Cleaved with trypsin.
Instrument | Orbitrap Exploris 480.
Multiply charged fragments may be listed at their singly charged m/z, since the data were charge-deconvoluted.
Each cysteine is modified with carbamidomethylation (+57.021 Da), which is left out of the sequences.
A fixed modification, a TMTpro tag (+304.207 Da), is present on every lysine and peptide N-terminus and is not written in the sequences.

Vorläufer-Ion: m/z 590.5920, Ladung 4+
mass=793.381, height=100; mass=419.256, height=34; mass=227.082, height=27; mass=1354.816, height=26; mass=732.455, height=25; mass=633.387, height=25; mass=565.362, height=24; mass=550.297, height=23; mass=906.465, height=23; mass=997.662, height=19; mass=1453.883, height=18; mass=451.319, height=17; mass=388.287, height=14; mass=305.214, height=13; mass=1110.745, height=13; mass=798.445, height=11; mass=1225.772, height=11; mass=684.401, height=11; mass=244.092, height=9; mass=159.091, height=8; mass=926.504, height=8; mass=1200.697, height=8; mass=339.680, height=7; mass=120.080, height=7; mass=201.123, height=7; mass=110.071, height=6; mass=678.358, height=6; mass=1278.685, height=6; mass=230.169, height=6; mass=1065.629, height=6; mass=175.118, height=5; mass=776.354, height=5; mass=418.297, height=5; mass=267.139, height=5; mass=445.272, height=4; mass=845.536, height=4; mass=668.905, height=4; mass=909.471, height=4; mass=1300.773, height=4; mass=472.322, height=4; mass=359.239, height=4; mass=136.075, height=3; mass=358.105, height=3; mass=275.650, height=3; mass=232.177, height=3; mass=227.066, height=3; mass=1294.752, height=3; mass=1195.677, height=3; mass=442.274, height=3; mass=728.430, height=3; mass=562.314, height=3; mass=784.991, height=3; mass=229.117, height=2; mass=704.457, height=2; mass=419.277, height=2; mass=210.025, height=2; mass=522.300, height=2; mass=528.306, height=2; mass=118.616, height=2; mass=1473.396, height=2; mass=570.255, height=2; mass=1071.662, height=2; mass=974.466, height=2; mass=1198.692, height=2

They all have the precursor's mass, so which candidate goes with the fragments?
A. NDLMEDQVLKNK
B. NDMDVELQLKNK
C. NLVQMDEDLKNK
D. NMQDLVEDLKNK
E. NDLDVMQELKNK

Best fit: D
Ion matches (b and y): 5 for A, 5 for B, 7 for C, 12 for D and 5 for E.

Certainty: 99%
Fragment assignments: y1 (451.32); y2 (565.36); y3 (997.66); y4 (1110.75); y5 (1225.77); y6 (1354.82); y7 (1453.88); b1 (419.26); b2 (550.30); b3 (678.36); b4 (793.38); b5 (906.47); y6-H2O^2 (668.91); b4-NH3 (776.35); a2 (522.30); internal DL-CO (201.12); internal DL (229.12); internal QD (244.09); cleaved tag (305.21)